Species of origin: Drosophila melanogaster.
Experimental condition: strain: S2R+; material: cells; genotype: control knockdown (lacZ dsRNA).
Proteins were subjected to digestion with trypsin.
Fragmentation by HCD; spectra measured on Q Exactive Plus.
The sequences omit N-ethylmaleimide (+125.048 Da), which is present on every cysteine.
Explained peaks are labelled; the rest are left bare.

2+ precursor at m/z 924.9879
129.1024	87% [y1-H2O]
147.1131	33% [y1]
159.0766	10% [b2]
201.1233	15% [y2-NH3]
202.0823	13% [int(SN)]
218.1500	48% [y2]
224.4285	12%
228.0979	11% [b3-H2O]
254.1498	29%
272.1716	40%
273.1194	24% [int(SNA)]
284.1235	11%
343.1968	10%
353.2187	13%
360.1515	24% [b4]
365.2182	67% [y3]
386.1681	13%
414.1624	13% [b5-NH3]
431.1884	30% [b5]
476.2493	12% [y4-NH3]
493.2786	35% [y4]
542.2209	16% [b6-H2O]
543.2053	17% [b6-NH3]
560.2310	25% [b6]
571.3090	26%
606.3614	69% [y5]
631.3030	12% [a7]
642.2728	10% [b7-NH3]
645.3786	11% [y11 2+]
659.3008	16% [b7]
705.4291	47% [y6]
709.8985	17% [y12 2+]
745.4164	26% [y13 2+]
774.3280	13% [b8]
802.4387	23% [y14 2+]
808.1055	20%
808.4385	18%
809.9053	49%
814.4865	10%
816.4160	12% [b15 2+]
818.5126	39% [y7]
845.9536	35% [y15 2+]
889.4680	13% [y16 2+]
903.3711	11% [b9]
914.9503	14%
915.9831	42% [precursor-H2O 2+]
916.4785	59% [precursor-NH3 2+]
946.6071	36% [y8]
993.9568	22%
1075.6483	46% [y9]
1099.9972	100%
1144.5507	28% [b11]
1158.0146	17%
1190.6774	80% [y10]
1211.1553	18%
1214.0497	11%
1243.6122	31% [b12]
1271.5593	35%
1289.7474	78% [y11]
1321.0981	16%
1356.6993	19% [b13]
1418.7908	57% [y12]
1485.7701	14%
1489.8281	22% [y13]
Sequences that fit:
#1 ASSNAEVDEKLVLQFAK (0.99)
Mods: none
Formula: C81H133N21O28
Calculated monoisotopic mass: 1847.9629 Da
Bond coverage: 16 of 16
Precursor neutral mass: 1847.961 Da
Stretches of unproven order: none